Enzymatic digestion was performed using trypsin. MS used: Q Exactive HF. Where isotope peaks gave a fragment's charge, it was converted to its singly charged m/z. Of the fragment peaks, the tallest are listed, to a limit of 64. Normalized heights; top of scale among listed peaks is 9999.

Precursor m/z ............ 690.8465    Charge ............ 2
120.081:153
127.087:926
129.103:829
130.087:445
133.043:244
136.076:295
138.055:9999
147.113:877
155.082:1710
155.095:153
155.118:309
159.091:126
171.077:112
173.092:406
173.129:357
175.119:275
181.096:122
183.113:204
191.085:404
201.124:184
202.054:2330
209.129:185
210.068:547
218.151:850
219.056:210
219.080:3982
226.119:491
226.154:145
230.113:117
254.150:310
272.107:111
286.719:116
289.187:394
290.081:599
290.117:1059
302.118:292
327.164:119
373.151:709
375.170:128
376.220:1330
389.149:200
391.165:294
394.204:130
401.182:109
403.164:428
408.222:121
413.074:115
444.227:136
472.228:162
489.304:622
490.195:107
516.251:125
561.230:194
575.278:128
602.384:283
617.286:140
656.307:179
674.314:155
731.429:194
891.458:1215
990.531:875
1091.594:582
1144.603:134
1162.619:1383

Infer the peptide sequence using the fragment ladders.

At charge 2+, a precursor m/z of 690.8465 gives a neutral mass of 1379.678 Da.

y ladder, read from the C-terminal end, beginning with water plus a proton (19.018):
y1 147.113: +128.095 = K
y2 218.151: +71.038 = A
y3 289.187: +71.036 = A
y4 376.220: +87.033 = S
y5 489.304: +113.084 = L/I
y6 602.384: +113.080 = L/I
y7 731.429: +129.045 = E
y8 891.458: +160.029 = C(+57.02)
y9 990.531: +99.073 = V
y11 1162.619: +172.088 = a gap (could be A + T, in either order)
Intact peptide (MH+) less the final y ion: 218.07 = a gap (could be A + M(+15.99), or M + S, in either order)

We read the b series from the N-terminus, starting from a proton (1.007):
b2 219.080: +218.073 = a gap (could be A + M(+15.99), or M + S, in either order)
b3 290.117: +71.037 = A
b4 391.165: +101.048 = T

Reading, N- to C-terminus: [218.073 Da]ATVC[+57.0215]ELLSAAK (unresolved stretches are given as masses). Any L could be I.

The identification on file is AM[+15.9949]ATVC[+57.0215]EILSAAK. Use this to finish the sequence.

The gap of 218.073 is AM[+15.9949], calculated 218.073.
Peptide mass: 1379.679 Da (calculated).

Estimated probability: 0.99
Peaks accounted for: 129.10 = y1-H2O | 130.09 = y1-NH3 | 133.04 = imm C(cam) | 147.11 = y1 | 155.08 = b2-CH4SO | 173.09 = int. AT | 191.09 = a2 | 201.12 = y2-NH3 | 218.15 = y2 | 219.08 = b2 | 226.12 = b3-CH4SO | 230.11 = int. SAA | 272.11 = b3-H2O | 289.19 = y3 | 290.08 = int. C[+57.0215]E | 290.12 = b3 | 327.16 = b4-CH4SO | 373.15 = b4-H2O | 376.22 = y4 | 389.15 = int. VC[+57.0215]E | 391.17 = b4 | 403.16 = int. C[+57.0215]EI | 472.23 = b5-H2O | 489.30 = y5 | 490.20 = int. TVC[+57.0215]E | 516.25 = int. C[+57.0215]EIL | 602.38 = y6 | 731.43 = y7 | 891.46 = y8 | 990.53 = y9 | 1144.60 = y11-H2O | 1162.62 = y11